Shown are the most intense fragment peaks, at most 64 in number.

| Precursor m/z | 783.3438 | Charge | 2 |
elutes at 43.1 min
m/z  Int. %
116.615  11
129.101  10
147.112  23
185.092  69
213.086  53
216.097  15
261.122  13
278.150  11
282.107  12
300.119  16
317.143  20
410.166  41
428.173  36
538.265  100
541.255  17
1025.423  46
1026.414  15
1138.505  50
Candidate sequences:
1) DPSQIEDNEPYMK | almost certain
Modifications: none
Molecular formula: C66H100N16O26S
Monoisotopic mass: 1564.6715 Da
Precursor error: +1.0 ppm
Intensity explained: 92%
Bond coverage: 7 of 12
Protein match: Eukaryotic translation initiation factor 3 subunit I (eif3i, Q66J51)
Organism: Xenopus laevis
Precursor neutral mass: 1564.673 Da
Residues whose order the peaks leave open: D1-P2, E6-E9, P10-Y11
Peak identities: 129.101 is y1-18, 147.112 is y1, 185.092 is a2, 213.086 is b2, 216.097 is internal-SQ, 261.122 is y2-17, 278.150 is y2, 282.107 is b3-18, 300.119 is b3, 410.166 is b4-18, 428.173 is b4, 538.265 is y4, 541.255 is b5, 1025.423 is y8, 1138.505 is y9

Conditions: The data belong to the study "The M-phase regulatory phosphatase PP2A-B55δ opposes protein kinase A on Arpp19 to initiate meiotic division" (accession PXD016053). In terms of species, the sample is from Xenopus laevis. Enzyme: trypsin. MS instrument: Q Exactive Plus.